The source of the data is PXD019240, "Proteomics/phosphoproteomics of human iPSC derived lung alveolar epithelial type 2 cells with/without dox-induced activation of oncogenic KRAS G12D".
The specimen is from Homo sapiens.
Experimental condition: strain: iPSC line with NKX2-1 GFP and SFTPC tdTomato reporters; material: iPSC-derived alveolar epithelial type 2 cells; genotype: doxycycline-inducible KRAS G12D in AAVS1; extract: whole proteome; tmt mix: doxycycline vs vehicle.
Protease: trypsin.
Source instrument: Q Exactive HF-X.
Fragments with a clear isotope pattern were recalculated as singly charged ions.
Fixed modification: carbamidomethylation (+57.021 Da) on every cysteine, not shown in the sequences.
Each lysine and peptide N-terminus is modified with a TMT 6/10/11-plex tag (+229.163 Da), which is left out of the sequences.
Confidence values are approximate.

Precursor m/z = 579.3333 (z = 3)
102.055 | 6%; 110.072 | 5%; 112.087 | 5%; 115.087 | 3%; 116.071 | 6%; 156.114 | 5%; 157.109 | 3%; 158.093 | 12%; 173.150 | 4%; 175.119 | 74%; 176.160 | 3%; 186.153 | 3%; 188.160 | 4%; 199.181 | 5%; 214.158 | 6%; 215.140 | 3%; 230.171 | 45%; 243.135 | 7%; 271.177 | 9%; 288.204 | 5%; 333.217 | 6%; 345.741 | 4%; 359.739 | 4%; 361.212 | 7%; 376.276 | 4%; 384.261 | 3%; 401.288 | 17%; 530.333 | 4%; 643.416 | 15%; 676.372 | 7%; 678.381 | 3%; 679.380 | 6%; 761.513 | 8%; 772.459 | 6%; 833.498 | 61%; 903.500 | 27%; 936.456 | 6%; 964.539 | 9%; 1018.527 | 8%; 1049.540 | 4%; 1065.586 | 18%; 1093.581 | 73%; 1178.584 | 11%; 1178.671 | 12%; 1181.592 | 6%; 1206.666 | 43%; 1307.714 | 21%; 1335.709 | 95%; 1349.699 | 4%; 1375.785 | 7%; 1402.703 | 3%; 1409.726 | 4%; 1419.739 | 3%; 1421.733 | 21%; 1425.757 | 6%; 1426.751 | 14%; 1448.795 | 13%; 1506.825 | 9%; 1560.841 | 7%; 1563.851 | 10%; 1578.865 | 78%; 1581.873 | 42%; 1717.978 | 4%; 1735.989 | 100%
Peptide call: MKDMELELLR
How sure: 99%
Competing matches: nothing close
Precursor mass error: +0.2 ppm
Share of listed intensity explained: 70%
Cleavages seen: 9 of 9
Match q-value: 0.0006
From protein: Laminin subunit beta-3 (LAMB3, Q13751)
Organism: Homo sapiens
Measured neutral mass: 1734.978 Da
Order not shown by the fragments: none
Fragment annotation:
m/z 175.119: y1 +R
m/z 288.204: y2 +L
m/z 401.288: y3 +L
m/z 530.333: y4 +E
m/z 643.416: y5 +L
m/z 772.459: y6 +E
m/z 903.500: y7 +M
m/z 1018.527: y8 +D
m/z 1375.785: y9 +K
m/z 361.212: b1 +M
m/z 359.739: b2^2 +K
m/z 833.498: b3 +D
m/z 964.539: b4 +M
m/z 1093.581: b5 +E
m/z 1206.666: b6 +L
m/z 1335.709: b7 +E
m/z 1448.795: b8 +L
m/z 157.109: y1-H2O
m/z 158.093: y1-NH3
m/z 271.177: y2-NH3
m/z 384.261: y3-NH3
m/z 333.217: a1
m/z 1065.586: a5
m/z 1178.671: a6
m/z 1307.714: a7
m/z 1735.989: precursor
m/z 215.140: internal EL-CO
m/z 243.135: internal EL
m/z 102.055: imm. E
m/z 112.087: imm. R-NH3
m/z 230.171: cleaved tag